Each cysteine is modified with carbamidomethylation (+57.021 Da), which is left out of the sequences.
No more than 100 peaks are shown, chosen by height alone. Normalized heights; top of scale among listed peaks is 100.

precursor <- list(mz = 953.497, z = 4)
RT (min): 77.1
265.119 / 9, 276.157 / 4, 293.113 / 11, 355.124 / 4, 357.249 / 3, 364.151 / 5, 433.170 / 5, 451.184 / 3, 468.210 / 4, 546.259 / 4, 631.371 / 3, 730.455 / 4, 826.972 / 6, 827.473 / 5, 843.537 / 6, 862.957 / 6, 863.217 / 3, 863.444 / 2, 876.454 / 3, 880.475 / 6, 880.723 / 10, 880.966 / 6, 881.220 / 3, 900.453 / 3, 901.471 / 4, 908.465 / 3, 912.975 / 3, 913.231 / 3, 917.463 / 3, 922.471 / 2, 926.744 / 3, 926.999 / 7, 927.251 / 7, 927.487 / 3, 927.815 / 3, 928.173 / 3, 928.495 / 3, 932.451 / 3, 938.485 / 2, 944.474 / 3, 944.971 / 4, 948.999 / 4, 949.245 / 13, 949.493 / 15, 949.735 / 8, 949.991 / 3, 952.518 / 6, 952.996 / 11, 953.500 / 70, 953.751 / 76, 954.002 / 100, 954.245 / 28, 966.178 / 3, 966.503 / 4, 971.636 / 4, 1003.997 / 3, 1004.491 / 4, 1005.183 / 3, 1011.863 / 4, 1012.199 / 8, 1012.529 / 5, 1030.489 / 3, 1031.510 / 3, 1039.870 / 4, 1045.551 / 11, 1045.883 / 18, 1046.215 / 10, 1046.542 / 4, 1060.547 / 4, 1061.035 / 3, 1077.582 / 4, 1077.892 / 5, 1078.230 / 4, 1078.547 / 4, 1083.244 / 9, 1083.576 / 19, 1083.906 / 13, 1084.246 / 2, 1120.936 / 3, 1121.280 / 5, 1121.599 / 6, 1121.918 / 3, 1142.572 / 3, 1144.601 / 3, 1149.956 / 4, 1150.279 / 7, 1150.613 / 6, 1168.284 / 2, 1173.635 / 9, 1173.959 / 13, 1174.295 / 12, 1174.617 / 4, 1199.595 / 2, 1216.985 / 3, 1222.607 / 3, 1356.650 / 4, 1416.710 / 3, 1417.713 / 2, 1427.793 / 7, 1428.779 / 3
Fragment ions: 276.157 (y2), 631.371 (y5), 730.455 (y6), 843.537 (y7), 971.636 (y8), 966.178 (y24^3), 1011.863 (y25^3), 1045.551 (y26^3), 1083.244 (y27^3), 1120.936 (y28^3), 1149.956 (y29^3), 1173.635 (y30^3), 880.475 (y30^4), 293.113 (b2), 364.151 (b3), 451.184 (b4), 1030.489 (b9), 1003.997 (b17^2), 1060.547 (b18^2), 1356.650 (b23^2), 433.170 (b4-H2O), 546.259 (b5-H2O), 265.119 (a2), 948.999 (parent-H2O^4), 949.245 (parent-NH3^4), 953.500 (parent^4), 880.723 (y30^4 isotope), 880.966 (y30^4 2nd isotope), 881.220 (y30^4 3rd isotope), 949.493 (parent-NH3^4 isotope), 953.751 (parent^4 isotope), 954.002 (parent^4 2nd isotope), 954.245 (parent^4 3rd isotope), 1004.491 (b17^2 isotope), 1012.199 (y25^3 isotope), 1012.529 (y25^3 2nd isotope), 1045.883 (y26^3 isotope), 1046.215 (y26^3 2nd isotope), 1046.542 (y26^3 3rd isotope), 1083.576 (y27^3 isotope), 1083.906 (y27^3 2nd isotope), 1084.246 (y27^3 3rd isotope), 1121.280 (y28^3 isotope), 1173.959 (y30^3 isotope), 1174.295 (y30^3 2nd isotope)
Call: YEASILTHDSSIRYLQEIYNSNNQKIVNLKEK
How sure: 0.99
Matched intensity: 72%
Cleavages seen: 16 of 31
Source protein: Fibrinogen gamma chain (FGG, P02679)
Location: 122-153
Organism: Homo sapiens

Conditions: The sample was taken from Homo sapiens. Conditions of this sample: material: lung tissue; clinical group: adjacent non-malignant lung tissue; method: nanoLC-MS/MS, Q Exactive Plus, data-dependent, label-free. Digestion of the proteins employed trypsin. Precursor fragmentation: HCD.